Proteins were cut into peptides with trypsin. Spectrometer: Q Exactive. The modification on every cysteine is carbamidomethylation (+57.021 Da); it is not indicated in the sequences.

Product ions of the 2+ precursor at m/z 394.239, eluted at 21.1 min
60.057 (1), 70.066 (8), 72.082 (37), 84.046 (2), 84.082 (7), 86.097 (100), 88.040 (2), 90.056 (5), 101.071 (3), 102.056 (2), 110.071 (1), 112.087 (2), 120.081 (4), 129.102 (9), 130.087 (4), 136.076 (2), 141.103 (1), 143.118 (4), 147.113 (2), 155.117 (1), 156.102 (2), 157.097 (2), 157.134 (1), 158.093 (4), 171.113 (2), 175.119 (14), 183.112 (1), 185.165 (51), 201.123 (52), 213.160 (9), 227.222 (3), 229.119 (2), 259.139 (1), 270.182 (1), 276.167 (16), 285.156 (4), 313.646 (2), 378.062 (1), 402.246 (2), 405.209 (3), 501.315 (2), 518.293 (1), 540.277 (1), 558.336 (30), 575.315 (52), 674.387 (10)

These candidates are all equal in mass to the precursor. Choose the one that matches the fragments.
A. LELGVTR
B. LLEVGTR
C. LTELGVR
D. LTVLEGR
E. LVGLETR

(E)
Matches among the b and y ions: 3 for A, 3 for B, 2 for C, 2 for D and 8 for E.

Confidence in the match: 0.99
Fragment annotation: {"175.119": "y(1)", "276.167": "y(2)", "405.209": "y(3)", "518.293": "y(4)", "575.315": "y(5)", "674.387": "y(6)", "213.160": "b(2)", "270.182": "b(3)", "158.093": "y(1)-NH3", "259.139": "y(2)-NH3", "185.165": "a(2)", "129.102": "int VG-CO", "143.118": "int GL-CO", "157.097": "int VG", "171.113": "int GL", "72.082": "immonium V", "84.046": "immonium E-H2O", "86.097": "immonium L/I", "102.056": "immonium E", "112.087": "immonium R-NH3"}